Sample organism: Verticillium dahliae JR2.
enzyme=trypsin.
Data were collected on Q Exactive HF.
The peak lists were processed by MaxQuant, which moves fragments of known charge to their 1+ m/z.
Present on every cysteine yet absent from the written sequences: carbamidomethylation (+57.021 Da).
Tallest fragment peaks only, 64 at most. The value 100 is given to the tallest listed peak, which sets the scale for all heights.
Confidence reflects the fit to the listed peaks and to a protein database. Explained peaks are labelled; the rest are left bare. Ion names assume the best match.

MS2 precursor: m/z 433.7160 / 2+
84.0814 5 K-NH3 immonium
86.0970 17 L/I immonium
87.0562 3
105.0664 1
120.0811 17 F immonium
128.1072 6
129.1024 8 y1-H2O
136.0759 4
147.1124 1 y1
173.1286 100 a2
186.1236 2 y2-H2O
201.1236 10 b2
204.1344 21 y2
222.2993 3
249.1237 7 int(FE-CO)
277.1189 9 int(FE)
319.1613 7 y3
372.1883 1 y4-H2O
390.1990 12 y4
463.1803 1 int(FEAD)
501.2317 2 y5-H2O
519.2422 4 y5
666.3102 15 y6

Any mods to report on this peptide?
No.

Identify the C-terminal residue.
Lysine (K)

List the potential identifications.
SIFEADGK
Match probability: 99%